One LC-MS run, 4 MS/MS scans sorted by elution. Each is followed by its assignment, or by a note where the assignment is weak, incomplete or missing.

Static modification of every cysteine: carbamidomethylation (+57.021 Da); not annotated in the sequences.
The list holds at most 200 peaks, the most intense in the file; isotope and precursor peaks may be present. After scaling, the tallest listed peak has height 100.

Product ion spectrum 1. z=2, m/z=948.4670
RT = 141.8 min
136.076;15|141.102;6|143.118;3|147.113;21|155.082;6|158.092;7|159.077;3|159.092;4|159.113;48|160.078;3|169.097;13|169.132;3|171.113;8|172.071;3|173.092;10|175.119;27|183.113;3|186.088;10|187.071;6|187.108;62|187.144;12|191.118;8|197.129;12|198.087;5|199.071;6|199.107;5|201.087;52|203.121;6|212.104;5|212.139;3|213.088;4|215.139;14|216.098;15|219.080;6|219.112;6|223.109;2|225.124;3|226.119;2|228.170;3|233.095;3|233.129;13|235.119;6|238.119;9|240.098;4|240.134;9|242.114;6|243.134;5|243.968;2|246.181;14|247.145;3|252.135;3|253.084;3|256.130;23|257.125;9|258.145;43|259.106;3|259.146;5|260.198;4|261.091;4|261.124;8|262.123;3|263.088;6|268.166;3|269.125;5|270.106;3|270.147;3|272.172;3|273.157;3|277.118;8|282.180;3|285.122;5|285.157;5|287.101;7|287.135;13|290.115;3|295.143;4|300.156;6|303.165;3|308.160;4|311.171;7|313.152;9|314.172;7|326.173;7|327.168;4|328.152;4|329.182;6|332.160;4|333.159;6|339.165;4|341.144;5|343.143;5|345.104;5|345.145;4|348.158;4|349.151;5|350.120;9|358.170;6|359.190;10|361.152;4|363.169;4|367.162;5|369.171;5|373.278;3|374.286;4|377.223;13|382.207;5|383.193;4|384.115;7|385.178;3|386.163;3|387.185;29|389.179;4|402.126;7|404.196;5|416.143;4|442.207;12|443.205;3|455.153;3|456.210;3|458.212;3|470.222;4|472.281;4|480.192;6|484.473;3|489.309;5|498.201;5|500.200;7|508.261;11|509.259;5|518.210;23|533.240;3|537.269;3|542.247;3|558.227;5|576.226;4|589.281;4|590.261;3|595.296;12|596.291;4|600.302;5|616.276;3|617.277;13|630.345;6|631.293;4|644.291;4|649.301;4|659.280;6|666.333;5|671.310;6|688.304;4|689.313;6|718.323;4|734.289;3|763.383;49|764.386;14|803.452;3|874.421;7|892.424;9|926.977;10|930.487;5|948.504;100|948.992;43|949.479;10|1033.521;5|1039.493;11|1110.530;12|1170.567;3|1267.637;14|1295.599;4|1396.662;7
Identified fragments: 147.11 (y1), 159.11 (a2), 169.10 (b2-H2O), 187.11 (b2), 228.17 (y2-H2O), 238.12 (int. PAS-H2O), 240.13 (b3-H2O), 246.18 (y2), 256.13 (int. PAS), 257.13 (int. NAA), 258.15 (b3), 259.15 (b3 13C), 269.13 (int. TNA-H2O), 287.14 (int. TNA), 290.12 (int. ASM), 300.16 (int. VAE), 311.17 (int. ITN-H2O), 314.17 (int. AEI), 329.18 (int. ITN), 348.16 (int. AFE), 350.12 (int. SMM), 358.17 (int. TNAA), 359.19 (a4), 369.17 (b4-H2O), 377.22 (y3), 387.19 (b4), 508.26 (y4), 518.21 (int. PASMM), 595.30 (y5), 617.28 (int. PASMMV), 649.30 (y6-NH3), 666.33 (y6), 763.38 (y7), 764.39 (y7 13C), 874.42 (y8-H2O), 892.42 (y8), 1039.49 (y9), 1110.53 (y10), 1295.60 (y12), 1396.66 (y13)
Best match: SVAEITNAAFEPASMMVK (confidence 99%)
Precursor error: +1.4 ppm | Backbone bonds with an ion: 15 of 17

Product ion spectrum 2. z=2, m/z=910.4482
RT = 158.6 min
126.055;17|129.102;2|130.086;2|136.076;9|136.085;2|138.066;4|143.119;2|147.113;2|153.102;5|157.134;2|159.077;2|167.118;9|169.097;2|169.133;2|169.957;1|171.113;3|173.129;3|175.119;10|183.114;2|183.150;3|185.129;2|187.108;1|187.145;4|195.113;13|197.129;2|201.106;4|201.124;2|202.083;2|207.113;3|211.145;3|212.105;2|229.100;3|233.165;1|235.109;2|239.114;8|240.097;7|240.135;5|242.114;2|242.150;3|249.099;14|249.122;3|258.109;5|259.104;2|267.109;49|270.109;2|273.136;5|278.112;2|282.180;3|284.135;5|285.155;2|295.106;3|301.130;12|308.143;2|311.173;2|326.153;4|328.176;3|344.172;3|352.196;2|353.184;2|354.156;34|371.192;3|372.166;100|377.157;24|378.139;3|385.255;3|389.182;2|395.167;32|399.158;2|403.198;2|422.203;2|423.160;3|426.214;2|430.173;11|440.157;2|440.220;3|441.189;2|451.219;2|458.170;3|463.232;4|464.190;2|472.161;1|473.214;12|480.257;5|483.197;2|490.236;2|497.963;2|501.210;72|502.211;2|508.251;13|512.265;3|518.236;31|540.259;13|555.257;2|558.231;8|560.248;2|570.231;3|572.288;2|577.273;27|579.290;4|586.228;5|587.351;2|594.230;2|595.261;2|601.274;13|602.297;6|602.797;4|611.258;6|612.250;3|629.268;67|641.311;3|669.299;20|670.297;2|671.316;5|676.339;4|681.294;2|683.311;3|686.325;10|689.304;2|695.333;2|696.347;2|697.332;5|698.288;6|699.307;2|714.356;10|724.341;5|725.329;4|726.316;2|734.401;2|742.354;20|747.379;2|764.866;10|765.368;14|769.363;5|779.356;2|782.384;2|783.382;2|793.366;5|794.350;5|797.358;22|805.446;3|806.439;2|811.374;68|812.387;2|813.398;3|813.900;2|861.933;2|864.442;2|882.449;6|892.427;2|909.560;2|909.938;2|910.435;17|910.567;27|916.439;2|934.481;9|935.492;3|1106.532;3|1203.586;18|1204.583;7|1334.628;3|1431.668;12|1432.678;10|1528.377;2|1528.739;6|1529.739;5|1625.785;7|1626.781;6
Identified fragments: 167.12 (a2), 175.12 (y1), 195.11 (b2), 385.26 (y3), 602.30 (y11^2), 602.80 (y11^2 13C), 696.35 (b7-H2O), 714.36 (b7), 734.40 (y6), 764.87 (y14^2), 765.37 (y14^2 13C), 805.45 (y7), 813.40 (y15^2), 813.90 (y15^2 13C), 861.93 (y16^2), 934.48 (y8), 1106.53 (y10), 1203.59 (y11), 1204.58 (y11 13C), 1334.63 (y12), 1431.67 (y13), 1432.68 (y13 13C), 1528.74 (y14), 1529.74 (y14 13C), 1625.79 (y15), 1626.78 (y15 13C)
Best match: PPPPPMPGDEAFAMPIR (confidence 90%)
Precursor error: +1.2 ppm | Backbone bonds with an ion: 12 of 16

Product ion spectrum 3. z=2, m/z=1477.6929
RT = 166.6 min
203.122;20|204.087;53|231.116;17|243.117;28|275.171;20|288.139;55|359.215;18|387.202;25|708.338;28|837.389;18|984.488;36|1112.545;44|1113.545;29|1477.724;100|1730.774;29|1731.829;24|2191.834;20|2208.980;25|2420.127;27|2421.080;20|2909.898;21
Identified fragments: no ion series assigned
Best match: unknown

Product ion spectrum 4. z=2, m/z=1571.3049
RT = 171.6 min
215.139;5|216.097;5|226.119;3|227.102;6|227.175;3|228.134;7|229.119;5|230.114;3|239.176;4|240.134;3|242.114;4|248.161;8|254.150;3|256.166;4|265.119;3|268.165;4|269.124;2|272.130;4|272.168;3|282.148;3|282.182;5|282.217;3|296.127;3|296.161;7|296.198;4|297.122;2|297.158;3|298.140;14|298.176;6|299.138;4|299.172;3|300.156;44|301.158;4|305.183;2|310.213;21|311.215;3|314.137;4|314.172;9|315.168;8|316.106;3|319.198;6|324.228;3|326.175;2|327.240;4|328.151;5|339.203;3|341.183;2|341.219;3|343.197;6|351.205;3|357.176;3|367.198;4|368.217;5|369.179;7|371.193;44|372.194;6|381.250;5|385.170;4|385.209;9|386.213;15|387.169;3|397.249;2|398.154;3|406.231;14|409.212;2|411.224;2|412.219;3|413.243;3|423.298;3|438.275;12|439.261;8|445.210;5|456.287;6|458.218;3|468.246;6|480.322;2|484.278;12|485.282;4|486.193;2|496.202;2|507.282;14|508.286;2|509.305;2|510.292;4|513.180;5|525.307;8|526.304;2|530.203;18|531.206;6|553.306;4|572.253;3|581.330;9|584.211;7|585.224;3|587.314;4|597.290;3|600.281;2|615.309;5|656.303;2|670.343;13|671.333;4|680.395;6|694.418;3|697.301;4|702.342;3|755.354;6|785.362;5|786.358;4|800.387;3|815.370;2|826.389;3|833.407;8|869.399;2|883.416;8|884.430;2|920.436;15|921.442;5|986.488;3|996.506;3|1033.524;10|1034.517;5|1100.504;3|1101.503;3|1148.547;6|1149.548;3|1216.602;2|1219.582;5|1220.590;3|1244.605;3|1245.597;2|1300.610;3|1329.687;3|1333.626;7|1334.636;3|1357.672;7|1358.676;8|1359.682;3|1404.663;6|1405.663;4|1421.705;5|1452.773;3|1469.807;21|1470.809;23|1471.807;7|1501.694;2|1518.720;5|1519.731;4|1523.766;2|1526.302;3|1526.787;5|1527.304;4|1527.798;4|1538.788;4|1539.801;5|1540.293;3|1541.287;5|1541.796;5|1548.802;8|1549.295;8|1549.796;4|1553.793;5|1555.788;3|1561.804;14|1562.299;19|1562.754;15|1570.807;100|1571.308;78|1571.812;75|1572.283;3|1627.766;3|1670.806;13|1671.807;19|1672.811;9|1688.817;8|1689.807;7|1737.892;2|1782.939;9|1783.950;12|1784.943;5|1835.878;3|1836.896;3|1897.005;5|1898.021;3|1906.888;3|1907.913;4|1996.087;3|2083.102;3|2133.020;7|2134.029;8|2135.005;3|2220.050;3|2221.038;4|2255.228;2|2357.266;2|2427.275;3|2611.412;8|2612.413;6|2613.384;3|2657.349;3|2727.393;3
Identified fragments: 248.16 (y2), 282.15 (b3-H2O), 282.18 (int. ALP), 296.13 (int. SPE-H2O), 296.16 (int. EAL-H2O), 297.16 (int. VQS-H2O), 298.14 (int. PEA), 299.17 (int. LNA), 300.16 (b3), 301.16 (b3 13C), 310.21 (int. PLV), 311.22 (int. PLV 13C), 314.14 (int. SPE), 314.17 (int. EAL), 315.17 (int. VQS), 319.20 (y3), 324.23 (int. LPL), 341.22 (int. LVQ), 343.20 (a4), 371.19 (b4), 372.19 (b4 13C), 385.17 (int. SPEA), 406.23 (y4), 411.22 (int. EALP), 412.22 (int. VQSP), 413.24 (int. VEAL), 423.30 (int. LPLV), 438.28 (int. PLVQ), 445.21 (int. PEAF), 484.28 (b5), 485.28 (b5 13C), 507.28 (y5), 508.29 (y5 13C), 525.31 (int. PLVQS), 581.33 (b6), 670.34 (y6), 694.42 (b7), 833.41 (y7), 920.44 (y8), 921.44 (y8 13C), 1033.52 (y9), 1148.55 (y10), 1149.55 (y10 13C), 1219.58 (y11), 1220.59 (y11 13C), 1333.63 (y12), 1334.64 (y12 13C), 1404.66 (y13), 1405.66 (y13 13C), 1452.77 (b14), 1501.69 (y14-NH3), 1518.72 (y14), 1519.73 (y14 13C), 1561.80 (precursor-H2O^2), 1562.30 (precursor-H2O^2 13C), 1670.81 (y16-H2O), 1671.81 (y16-H2O 13C), 1672.81 (y16-H2O 13C2), 1688.82 (y16), 1689.81 (y16 13C), 1835.88 (y17), 1836.90 (y17 13C), 2133.02 (y20), 2134.03 (y20 13C), 2220.05 (y21), 2221.04 (y21 13C)
Best match: AVEALPLVQSPEAFGLNANADISYYTSATK at M+1 (confidence 95%); else AVEALPLVQ[Deamidated]SPEAFGLNANADISYYTSATK (confidence 5%)
Either deamidation, or the instrument picked a heavier isotope.
Backbone bonds with an ion: 22 of 29

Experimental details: The origin of the sample is Chlamydomonas reinhardtii. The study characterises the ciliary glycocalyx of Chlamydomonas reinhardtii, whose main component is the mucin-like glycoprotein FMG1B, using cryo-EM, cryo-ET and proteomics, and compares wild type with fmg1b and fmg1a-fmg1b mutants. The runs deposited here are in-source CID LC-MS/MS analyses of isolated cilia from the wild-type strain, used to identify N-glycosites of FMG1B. Isolated cilia lysed in Tris/SDS buffer with sonication, 60 µg protein digested with trypsin and desalted; nano-LC on a 50 cm C18 column, Q Exactive HF, in-source collision-induced dissociation MS/MS for N-glycopeptide identification. Proteins were cut into peptides with trypsin. Instrument = Q Exactive HF; fragmentation = HCD.